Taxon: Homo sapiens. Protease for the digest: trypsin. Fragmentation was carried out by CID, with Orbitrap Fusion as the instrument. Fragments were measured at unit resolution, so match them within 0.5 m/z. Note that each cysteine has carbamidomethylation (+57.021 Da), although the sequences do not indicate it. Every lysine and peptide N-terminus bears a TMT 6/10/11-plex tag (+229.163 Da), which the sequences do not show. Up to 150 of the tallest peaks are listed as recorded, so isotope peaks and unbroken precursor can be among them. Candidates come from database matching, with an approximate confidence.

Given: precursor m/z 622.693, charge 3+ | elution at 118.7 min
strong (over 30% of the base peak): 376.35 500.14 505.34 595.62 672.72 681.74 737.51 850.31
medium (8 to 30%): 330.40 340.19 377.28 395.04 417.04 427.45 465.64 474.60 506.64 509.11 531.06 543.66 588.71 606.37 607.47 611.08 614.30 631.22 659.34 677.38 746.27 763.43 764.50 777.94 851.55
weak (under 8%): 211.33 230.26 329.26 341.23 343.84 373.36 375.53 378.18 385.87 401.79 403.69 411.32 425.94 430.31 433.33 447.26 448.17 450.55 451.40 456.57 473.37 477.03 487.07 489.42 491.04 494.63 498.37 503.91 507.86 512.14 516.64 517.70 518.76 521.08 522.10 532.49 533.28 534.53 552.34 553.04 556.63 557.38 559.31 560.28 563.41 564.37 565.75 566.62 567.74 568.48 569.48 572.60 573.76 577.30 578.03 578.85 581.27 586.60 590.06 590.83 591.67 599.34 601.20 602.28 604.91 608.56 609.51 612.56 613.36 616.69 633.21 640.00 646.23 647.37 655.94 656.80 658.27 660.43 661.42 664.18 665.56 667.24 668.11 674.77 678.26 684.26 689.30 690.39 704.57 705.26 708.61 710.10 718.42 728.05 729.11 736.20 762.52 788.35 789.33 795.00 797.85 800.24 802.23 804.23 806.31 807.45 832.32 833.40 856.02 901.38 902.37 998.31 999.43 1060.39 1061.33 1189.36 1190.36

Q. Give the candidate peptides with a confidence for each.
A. VTFSVSPIEATEK (0.99)

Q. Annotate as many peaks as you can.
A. y1 376.35, y2 505.34, y3 606.37, y4 677.38, y7 2+ 509.11, y8 2+ 552.34, b1 329.26, b3 577.30, b5 763.43, b7 2+ 474.60, b8 2+ 531.06, b9 2+ 595.62, b10 2+ 631.22, b11 2+ 681.74, b12 2+ 746.27, y4-H2O 659.34, y1 isotope 377.28, y3 isotope 607.47, y4 isotope 678.26, b5 isotope 764.50

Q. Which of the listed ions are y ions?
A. y1, y2, y3, y4, y7 and y8.